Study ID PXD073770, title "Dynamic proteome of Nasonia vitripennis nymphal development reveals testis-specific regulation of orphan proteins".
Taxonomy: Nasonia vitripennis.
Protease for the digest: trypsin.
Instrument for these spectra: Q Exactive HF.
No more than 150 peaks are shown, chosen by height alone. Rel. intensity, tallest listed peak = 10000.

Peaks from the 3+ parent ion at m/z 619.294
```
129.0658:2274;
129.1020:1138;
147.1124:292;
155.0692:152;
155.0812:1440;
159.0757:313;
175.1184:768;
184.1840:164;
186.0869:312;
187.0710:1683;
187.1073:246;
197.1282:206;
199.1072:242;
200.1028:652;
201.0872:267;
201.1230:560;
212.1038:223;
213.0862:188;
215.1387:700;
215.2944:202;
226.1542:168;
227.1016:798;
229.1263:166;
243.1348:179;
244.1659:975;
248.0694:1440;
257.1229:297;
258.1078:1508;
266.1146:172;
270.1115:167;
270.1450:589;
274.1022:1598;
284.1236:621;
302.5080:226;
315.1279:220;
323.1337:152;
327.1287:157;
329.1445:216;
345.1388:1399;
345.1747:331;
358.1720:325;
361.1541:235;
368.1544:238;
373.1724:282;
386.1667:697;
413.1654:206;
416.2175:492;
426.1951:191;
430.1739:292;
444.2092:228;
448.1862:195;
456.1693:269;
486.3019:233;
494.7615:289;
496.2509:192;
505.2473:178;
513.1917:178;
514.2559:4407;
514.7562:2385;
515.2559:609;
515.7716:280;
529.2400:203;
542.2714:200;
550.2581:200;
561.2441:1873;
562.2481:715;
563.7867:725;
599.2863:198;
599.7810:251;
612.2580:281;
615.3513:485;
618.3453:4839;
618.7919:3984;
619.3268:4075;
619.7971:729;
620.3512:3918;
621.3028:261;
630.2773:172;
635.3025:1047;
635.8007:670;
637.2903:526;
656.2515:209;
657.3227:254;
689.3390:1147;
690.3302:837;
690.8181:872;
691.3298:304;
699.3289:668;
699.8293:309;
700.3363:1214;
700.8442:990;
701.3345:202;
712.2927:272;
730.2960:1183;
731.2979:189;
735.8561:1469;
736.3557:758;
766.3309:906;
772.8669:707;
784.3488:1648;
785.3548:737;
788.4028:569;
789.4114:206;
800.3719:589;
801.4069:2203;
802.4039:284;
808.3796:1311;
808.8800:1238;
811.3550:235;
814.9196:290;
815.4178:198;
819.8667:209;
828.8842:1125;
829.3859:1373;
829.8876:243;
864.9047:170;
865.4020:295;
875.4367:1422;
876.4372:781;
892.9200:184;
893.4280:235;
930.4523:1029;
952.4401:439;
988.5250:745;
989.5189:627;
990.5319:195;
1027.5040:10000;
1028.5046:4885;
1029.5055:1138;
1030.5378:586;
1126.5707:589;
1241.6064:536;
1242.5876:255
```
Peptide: AGAGEASADVPEGEENKPK
Conf.: 99%
Elemental formula: C76H122N22O32 | Monoisotopic mass: 1854.8595 Da | Intensity explained: 52% | Backbone bonds with an ion: 15 of 18 | Source protein: Methionine aminopeptidase 2 (100117535, A0A7M7G2S0) | Taxon: Nasonia vitripennis
Fragment annotation: 129.0658 [b2] | 129.1020 [y1-18] | 147.1124 [y1] | 159.0757 [int. AS] | 186.0869 [int. GAG] | 187.0710 [int. GE] | 197.1282 [int. VP] | 199.1072 [int. PE-28] | 200.1028 [b3] | 201.0872 [int. EA] | 226.1542 [y2-18] | 227.1016 [int. PE] | 244.1659 [y2] | 257.1229 [b4] | 258.1078 [int. AGE] | 266.1146 [int. PEG-18] | 274.1022 [int. SAD] | 284.1236 [int. PEG] | 315.1279 [int. GAGE] | 329.1445 [int. AGEA] | 345.1388 [int. GEAS] | 358.1720 [a5] | 368.1544 [b5-18] | 373.1724 [int. SADV] | 386.1667 [b5] | 413.1654 [int. PEGE] | 486.3019 [y4] | 505.2473 [y9-18^2] | 514.2559 [y9^2] | 514.7562 [y9^2 iso1] | 515.2559 [y9^2 iso2] | 563.7867 [y10^2] | 615.3513 [y5] | 621.3028 [y11^2] | 656.2515 [int. PEGEEN] | 700.3363 [y13^2] | 700.8442 [y13^2 iso1] | 712.2927 [b9-18] | 730.2960 [b9] | 731.2979 [b9 iso1] | 735.8561 [y14^2] | 736.3557 [y14^2 iso1] | 800.3719 [y15^2] | 801.4069 [y7] | 802.4039 [y7 iso1] | 811.3550 [b10-18] | 828.8842 [y16^2] | 829.3859 [y16^2 iso1] | 829.8876 [y16^2 iso2] | 892.9200 [y18^2] | 893.4280 [y18^2 iso1] | 930.4523 [y8] | 1027.5040 [y9] | 1028.5046 [y9 iso1] | 1029.5055 [y9 iso2] | 1126.5707 [y10] | 1241.6064 [y11]
Probable second peptide in the scan: SC[+57.0215]LSVKPC[+57.0215]ER, 2+, precursor 618.30. Ions: 175.1184 [y1] | 248.0694 [b2] | 361.1541 [b3] | 448.1862 [b4] | 561.2441 [y4] | 689.3390 [y5] | 788.4028 [y6] | 875.4367 [y7] | 988.5250 [y8]